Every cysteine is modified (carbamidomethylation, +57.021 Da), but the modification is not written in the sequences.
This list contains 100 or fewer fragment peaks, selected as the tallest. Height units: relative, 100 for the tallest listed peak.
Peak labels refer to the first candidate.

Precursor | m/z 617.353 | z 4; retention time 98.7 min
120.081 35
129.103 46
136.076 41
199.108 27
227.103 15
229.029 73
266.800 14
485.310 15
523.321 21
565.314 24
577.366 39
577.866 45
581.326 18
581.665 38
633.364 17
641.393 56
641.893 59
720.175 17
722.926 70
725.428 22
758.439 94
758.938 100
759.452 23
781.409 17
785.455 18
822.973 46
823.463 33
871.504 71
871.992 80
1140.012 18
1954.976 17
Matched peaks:
m/z 136.076: imm Y
m/z 523.321: b5-H2O
m/z 577.366: y10(2+)
m/z 577.866: y10(2+)+i
m/z 581.326: y15(3+)
m/z 641.393: y11(2+)
m/z 641.893: y11(2+)+i
m/z 722.926: y12(2+)
m/z 725.428: b7
m/z 758.439: y13(2+)
m/z 758.938: y13(2+)+i
m/z 822.973: y14(2+)
m/z 871.504: y15(2+)
Call: KTLPTPSPEAYQAMLLRIARIP (confidence 90%)
Calculated mass: 2465.3828 Da | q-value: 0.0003 | Precursor neutral mass: 2465.383 Da | Stretches of unproven order: K1-S7, A13-P22

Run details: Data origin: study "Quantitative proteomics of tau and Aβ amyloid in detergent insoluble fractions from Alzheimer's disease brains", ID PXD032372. The sample was prepared from Homo sapiens. The sample: material: frontal cortex; clinical group: Alzheimer's disease. Digestion: Lys-N. The mass spectrometer used was Orbitrap Eclipse, with HCD as the fragmentation method.